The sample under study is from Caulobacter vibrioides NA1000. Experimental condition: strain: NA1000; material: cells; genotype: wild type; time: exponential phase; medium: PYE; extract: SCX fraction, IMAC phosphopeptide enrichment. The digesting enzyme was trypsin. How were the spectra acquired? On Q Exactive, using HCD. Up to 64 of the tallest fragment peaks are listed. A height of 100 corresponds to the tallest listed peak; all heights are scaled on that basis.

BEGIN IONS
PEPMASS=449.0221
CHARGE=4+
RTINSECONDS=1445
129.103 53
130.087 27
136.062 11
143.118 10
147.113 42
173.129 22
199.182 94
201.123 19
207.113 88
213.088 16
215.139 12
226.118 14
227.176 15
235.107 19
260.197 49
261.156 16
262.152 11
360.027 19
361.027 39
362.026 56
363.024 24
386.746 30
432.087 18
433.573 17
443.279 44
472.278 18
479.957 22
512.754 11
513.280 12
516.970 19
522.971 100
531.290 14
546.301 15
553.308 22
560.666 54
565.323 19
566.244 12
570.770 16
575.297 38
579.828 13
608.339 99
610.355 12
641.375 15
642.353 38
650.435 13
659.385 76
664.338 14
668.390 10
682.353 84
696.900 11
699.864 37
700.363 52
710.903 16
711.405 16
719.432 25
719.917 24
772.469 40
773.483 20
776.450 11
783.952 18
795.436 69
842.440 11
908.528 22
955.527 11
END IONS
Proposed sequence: LIELRAPDIIIRNEK - very high
Theoretical neutral mass: 1792.0571 Da
Precursor error: +1.2 ppm
Intensity explained: 38%
Bond coverage: 8 of 14
Protein's organism: Caulobacter vibrioides
Observed mass: 1792.059 Da
Order not fixed by the main ion series: L4-D8, R12-E14
Marked peaks: y13+++ = 522.971, a2+ = 199.182, y5+ = 659.385, y14+++ = 560.666, y1-H2O+ = 129.103, y7++ = 443.279, y1+ = 147.113, y6+ = 772.469, y5-NH3+ = 642.353, y1-NH3+ = 130.087, y12++ = 719.432, y12+++ = 479.957, b8+ = 908.528, y13++ = 783.952, y5-H2O+ = 641.375, y4+ = 546.301, b2+ = 227.176, IRNE internal = 513.280